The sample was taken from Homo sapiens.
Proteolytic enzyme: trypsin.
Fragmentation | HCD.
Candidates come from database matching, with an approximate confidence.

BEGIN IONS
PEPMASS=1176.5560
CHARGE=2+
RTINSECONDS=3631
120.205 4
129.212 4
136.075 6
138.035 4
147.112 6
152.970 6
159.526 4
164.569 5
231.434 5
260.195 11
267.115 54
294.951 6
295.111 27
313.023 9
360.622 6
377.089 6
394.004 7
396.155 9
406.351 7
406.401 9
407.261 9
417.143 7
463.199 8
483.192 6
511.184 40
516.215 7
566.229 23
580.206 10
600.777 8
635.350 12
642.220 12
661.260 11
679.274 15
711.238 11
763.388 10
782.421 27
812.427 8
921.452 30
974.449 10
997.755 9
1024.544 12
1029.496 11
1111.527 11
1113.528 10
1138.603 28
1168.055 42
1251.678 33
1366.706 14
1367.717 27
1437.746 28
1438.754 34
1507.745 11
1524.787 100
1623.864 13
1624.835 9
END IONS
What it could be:
1. MYTDMSVSADLNNKFNNFIK	firm, 99%
Mods: none
Formula: C103H158N26O33S2
Share of listed intensity explained: 70%
Cleavages seen: 16 of 19
Protein: Cullin-2 (CUL2, Q13617)
Peak identities: 1524.79 (y_13) | 267.12 (a_2) | 1168.06 (precursor-NH3++) | 511.18 (b_4) | 1438.75 (y_12 M+1) | 1251.68 (y_10) | 921.45 (y_16++) | 1138.60 (y_9) | 1437.75 (y_12) | 782.42 (y_6) | 295.11 (b_2) | 1366.71 (y_11) | 1623.86 (y_14) | 642.22 (b_5) | 1024.54 (y_8) | 635.35 (y_5) | 711.24 (b_6-H2O) | 1029.50 (y_18++) | 1507.75 (y_13-NH3) | 260.20 (y_2) | 407.26 (y_3) | 396.16 (b_3) | 812.43 (y_14++) | 483.19 (a_4) | 136.08 (imm Y) | 147.11 (y_1)